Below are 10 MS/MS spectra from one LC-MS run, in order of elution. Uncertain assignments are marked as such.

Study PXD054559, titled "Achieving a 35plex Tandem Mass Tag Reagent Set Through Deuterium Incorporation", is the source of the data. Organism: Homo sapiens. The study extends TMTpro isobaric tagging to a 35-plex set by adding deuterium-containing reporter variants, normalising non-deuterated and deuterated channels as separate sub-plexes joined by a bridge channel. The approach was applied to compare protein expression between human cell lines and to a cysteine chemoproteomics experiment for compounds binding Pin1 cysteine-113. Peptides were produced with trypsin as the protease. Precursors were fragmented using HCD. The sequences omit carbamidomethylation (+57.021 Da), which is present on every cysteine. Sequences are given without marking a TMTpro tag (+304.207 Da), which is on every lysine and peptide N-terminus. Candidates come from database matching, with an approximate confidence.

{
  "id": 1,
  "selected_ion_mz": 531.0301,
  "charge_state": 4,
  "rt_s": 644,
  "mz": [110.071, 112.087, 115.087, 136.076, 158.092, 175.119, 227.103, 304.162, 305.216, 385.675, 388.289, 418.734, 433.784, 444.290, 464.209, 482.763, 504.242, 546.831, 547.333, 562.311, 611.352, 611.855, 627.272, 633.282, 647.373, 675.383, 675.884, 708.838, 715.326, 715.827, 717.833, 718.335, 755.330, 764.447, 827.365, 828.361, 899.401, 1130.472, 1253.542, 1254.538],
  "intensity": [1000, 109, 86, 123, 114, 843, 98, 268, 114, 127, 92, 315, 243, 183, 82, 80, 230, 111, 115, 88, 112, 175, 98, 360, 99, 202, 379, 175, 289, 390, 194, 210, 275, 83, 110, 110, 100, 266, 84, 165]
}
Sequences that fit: unknown

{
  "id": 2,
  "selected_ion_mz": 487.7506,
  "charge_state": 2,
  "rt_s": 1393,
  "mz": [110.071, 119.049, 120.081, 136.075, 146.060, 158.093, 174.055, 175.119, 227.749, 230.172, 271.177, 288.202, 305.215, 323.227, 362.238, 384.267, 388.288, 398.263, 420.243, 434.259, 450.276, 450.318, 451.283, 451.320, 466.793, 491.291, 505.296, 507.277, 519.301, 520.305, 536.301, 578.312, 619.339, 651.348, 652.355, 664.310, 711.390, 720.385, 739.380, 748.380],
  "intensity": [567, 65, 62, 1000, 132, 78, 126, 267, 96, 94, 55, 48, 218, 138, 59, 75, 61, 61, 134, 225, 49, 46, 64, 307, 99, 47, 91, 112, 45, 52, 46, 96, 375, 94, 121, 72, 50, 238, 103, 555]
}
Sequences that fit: unidentified

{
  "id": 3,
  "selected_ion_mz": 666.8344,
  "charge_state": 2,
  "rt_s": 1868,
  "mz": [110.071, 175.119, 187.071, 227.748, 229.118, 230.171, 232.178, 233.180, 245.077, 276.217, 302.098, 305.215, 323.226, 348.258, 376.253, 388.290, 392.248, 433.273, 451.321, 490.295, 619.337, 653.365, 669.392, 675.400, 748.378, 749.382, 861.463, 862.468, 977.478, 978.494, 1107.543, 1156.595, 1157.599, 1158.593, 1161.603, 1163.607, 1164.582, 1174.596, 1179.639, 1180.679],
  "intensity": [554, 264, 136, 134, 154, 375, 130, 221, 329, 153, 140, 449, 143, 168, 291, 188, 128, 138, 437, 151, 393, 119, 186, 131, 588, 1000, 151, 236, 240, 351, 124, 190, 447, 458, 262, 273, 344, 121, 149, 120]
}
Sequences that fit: no peptide assigned

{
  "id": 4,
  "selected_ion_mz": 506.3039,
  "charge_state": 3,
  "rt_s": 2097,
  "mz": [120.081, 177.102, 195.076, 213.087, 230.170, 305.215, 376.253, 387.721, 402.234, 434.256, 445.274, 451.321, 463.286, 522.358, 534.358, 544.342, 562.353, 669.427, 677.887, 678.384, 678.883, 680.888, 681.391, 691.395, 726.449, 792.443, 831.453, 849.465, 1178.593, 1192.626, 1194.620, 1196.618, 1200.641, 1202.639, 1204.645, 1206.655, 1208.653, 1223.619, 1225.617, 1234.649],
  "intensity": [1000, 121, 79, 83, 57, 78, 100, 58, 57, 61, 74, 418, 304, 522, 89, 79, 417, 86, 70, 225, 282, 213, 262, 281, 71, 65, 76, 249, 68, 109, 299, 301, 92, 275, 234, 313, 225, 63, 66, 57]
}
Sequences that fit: not identified

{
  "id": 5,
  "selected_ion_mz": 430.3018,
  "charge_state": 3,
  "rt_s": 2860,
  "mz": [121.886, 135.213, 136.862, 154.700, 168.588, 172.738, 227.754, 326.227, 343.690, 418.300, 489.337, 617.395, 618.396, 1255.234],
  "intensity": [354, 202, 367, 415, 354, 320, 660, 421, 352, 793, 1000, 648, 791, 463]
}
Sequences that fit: no confident match

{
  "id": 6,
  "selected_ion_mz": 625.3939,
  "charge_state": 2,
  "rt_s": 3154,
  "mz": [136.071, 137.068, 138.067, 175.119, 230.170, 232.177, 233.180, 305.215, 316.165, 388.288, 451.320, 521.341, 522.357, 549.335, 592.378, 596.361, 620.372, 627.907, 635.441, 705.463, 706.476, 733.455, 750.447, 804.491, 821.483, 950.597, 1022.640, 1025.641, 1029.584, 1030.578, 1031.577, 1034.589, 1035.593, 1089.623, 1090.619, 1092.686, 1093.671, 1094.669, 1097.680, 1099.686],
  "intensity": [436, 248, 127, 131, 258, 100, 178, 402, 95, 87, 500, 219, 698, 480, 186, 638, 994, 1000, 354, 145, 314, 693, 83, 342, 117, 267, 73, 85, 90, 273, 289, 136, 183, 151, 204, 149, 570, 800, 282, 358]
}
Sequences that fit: unidentified

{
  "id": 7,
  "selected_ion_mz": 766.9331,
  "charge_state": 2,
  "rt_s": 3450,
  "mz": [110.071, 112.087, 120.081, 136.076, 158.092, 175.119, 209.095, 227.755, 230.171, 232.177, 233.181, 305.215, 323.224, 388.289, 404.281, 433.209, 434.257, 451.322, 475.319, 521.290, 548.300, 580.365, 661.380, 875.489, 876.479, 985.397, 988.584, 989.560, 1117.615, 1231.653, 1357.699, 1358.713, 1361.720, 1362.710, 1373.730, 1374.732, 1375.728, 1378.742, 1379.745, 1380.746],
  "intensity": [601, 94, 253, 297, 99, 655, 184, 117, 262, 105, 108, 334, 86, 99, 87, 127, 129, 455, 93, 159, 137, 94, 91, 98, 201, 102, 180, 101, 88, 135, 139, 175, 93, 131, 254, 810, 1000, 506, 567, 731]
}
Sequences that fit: no peptide assigned

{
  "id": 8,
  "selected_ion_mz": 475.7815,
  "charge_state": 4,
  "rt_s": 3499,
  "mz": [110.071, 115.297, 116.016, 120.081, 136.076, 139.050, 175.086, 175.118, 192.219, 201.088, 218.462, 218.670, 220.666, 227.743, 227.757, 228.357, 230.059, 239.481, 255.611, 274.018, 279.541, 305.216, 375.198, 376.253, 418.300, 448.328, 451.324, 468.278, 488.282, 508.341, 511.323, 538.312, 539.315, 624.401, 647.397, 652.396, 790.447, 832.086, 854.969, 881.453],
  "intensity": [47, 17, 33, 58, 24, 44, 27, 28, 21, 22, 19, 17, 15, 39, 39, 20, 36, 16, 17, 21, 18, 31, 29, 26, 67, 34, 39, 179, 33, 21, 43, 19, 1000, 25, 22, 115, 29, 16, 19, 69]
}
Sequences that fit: not identified

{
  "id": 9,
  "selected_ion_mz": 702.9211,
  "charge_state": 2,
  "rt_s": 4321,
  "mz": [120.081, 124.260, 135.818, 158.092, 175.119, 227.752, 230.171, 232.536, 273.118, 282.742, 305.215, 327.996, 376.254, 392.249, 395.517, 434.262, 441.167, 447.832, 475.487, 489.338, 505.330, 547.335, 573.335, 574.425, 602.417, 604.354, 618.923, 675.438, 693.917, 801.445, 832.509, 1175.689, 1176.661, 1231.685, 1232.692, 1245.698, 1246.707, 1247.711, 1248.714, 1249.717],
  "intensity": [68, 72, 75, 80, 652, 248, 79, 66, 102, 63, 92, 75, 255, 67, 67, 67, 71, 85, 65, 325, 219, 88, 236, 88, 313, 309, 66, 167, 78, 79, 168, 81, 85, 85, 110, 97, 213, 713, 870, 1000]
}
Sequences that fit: no confident match

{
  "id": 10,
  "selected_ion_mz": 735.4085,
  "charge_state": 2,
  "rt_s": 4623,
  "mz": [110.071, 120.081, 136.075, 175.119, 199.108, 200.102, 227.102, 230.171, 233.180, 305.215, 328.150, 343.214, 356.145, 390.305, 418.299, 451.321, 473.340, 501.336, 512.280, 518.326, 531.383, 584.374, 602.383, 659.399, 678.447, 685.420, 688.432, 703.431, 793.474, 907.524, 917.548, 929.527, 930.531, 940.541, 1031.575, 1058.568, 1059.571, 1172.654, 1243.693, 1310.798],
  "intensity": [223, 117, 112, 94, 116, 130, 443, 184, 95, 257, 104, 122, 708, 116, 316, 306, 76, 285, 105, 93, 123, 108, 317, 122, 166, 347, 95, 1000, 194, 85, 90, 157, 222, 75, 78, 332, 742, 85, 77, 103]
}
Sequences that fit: not identified